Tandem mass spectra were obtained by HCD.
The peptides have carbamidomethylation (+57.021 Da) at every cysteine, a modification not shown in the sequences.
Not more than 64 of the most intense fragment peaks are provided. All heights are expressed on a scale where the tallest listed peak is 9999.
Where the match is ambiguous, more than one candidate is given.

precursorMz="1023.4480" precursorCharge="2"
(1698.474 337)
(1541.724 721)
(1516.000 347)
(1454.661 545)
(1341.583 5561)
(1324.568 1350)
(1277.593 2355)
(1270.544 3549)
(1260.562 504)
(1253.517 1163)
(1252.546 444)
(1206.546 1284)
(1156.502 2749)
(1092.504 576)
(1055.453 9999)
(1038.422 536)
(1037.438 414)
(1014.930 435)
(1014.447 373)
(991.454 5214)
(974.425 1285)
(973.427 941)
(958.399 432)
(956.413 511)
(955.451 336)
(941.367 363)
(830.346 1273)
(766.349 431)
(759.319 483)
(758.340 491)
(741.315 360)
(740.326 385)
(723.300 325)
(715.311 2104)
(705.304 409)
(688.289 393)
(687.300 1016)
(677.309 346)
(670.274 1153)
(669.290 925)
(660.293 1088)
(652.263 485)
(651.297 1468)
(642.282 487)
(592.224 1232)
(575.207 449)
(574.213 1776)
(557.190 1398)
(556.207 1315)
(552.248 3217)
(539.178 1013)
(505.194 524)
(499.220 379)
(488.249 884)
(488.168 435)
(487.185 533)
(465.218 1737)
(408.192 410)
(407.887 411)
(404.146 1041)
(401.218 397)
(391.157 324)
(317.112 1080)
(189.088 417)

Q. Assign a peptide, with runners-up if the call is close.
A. STSDNSIANTPQDYSGNM(+15.99)K [very strong]

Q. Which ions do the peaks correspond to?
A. 189.088 = b2, 317.112 = int SDN, 401.218 = y4-CH4SO, 404.146 = int SDNS, 408.192 = y3, 465.218 = y4, 487.185 = b5-H2O, 488.168 = b5-NH3, 488.249 = y5-CH4SO, 505.194 = b5, 552.248 = y5, 574.213 = b6-H2O, 592.224 = b6, 677.309 = a7, 687.300 = b7-H2O, 688.289 = b7-NH3, 705.304 = b7, 715.311 = y6, 758.340 = b8-H2O, 759.319 = b8-NH3, 830.346 = y7, 941.367 = y8-NH3, 958.399 = y8, 973.427 = b10-H2O, 991.454 = y9-CH4SO, 1014.447 = parent-H2O^2+, 1014.930 = parent-NH3^2+, 1037.438 = y9-H2O, 1038.422 = y9-NH3, 1055.453 = y9, 1092.504 = y10-CH4SO, 1156.502 = y10, 1206.546 = y11-CH4SO, 1253.517 = y11-NH3, 1270.544 = y11, 1341.583 = y12, 1454.661 = y13